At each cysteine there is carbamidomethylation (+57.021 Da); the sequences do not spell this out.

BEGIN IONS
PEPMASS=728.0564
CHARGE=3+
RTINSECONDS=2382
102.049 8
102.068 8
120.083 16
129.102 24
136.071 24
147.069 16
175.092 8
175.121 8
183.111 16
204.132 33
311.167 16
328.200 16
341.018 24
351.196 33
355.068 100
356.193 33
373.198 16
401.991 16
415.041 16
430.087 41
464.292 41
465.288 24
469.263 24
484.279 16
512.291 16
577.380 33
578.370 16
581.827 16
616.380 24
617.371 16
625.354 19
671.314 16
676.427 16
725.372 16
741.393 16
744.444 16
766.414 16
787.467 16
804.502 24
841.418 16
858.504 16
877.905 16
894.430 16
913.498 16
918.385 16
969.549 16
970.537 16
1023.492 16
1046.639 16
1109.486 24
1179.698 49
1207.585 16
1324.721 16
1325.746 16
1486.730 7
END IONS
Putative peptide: GVAGAGVISM(+15.99)YDQLQVILFGK
ID confidence: high, 90%
Alternative assignments: -
PTMs: oxidation on M10
Bonds covered: 8 of 20
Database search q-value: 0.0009
Order taken from the database: G1-A5, G6-V7, I8-L14, G20-K21
Explained peaks: [(120.083, "F immonium"), (129.102, "a2"), (204.132, "y2"), (328.200, "a5"), (351.196, "y3"), (356.193, "b5"), (464.292, "y4"), (512.291, "b7"), (577.380, "y5"), (676.427, "y6"), (787.467, "y7-NH3"), (804.502, "y7"), (841.418, "b10-H2O")]

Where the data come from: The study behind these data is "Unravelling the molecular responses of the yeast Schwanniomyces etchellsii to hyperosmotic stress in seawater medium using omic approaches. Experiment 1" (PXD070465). Protein cleavage by trypsin. These spectra were measured on TripleTOF 6600+.